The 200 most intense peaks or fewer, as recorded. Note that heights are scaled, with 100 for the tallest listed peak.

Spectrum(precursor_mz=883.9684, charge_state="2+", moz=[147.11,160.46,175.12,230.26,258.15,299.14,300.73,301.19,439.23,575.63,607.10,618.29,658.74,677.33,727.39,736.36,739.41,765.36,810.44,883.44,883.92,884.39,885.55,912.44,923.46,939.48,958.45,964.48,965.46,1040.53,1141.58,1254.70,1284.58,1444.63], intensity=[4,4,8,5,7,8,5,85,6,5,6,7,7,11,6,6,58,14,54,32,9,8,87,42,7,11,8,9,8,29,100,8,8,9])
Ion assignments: 147.11 (y1), 301.19 (y3), 739.41 (y8), 810.44 (y9), 939.48 (y10), 1040.53 (y11), 1141.58 (y12), 258.15 (b3), 727.39 (b8), 439.23 (int(PAAAQ))
Proposed peptide: GSLGPTLTTEAPAAAQPGK
ID confidence: high
Mods: none; Molecular formula: C76H127N21O27; Theoretical neutral mass: 1765.9210 Da; Explained intensity: 53%; Observed mass: 1765.922 Da; Residues whose order the peaks leave open: G1-L3, G4-L7, P12-Q16, P17-G18

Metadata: The sample is from Homo sapiens. Sample details: material: kidney glomeruli (laser-microdissected, FFPE biopsy); clinical group: membranous nephropathy. The proteins had been digested by trypsin. Measurements were performed with Q Exactive as the instrument.